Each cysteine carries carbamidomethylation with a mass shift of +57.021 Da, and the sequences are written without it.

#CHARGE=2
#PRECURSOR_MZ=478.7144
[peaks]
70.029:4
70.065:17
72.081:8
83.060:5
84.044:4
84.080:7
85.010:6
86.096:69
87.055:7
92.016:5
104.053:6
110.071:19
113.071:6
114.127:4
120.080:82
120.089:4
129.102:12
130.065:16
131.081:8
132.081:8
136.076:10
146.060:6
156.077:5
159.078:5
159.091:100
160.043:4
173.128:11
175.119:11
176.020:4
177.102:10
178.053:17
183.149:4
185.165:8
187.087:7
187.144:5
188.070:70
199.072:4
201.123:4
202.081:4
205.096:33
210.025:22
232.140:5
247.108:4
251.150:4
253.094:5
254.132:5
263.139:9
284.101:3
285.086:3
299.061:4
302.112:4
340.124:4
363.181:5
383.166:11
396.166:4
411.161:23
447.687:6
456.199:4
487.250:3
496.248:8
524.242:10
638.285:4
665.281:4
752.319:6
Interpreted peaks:
159.091  W immonium
86.096  L/I immonium
205.096  y1
411.161  b4
110.071  H immonium
383.166  a4
524.242  b5
131.081  a2
496.248  a5
87.055  N immonium
187.087  y1-H2O
752.319  b7
159.078  b2
302.112  y2-NH3
340.124  int(SDH)
638.285  b6
Ranked matches:
* ASDHINNW 65%

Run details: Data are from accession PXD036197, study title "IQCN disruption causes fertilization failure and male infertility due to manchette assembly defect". The sample analysed here came from Mus musculus. Experimental condition: strain: C57BL/6J; material: testis; time: 8 weeks of age; extract: calmodulin immunoprecipitation eluate. The protease used was trypsin. The measurements were made on Q Exactive HF. Multiply charged fragments may be listed at their singly charged m/z, since the data were charge-deconvoluted.